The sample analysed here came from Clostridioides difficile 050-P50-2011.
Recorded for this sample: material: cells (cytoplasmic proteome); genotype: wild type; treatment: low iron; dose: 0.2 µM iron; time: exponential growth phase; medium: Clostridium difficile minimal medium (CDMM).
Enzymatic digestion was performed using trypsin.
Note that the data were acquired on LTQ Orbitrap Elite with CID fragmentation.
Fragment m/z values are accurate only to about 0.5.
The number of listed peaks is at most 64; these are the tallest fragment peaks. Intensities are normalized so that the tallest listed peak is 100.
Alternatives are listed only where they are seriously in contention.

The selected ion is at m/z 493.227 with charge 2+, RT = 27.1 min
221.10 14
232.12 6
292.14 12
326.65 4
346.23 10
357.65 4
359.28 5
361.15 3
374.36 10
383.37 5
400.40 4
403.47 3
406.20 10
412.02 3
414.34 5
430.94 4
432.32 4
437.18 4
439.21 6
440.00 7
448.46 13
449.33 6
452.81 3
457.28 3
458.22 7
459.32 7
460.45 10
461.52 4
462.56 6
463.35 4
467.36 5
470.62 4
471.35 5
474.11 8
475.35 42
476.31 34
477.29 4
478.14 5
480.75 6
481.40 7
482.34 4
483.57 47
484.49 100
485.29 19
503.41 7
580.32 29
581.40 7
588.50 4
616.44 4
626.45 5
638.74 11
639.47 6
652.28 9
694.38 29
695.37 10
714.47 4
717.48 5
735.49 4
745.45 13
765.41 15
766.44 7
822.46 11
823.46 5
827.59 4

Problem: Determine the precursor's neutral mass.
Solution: From (m/z − 1.00728) × 2 we get 984.439 Da.

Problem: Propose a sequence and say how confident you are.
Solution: YGANSFNGR
Chance of being right: 0.99

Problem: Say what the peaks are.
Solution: 221.10 is b2 | 232.12 is y2 | 292.14 is b3 | 346.23 is y3 | 374.36 is y7-H2O^2 | 406.20 is b4 | 484.49 is precursor-H2O^2 | 580.32 is y5 | 581.40 is y5 isotope | 694.38 is y6 | 695.37 is y6 isotope | 765.41 is y7 | 766.44 is y7 isotope | 822.46 is y8 | 823.46 is y8 isotope

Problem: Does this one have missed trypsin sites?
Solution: None were missed.

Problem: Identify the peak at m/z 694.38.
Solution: The peak at m/z 694.38 is assigned to y6, which represents the last 6 residues (NSFNGR), charge 1+.

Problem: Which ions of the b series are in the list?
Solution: b2, b3 and b4.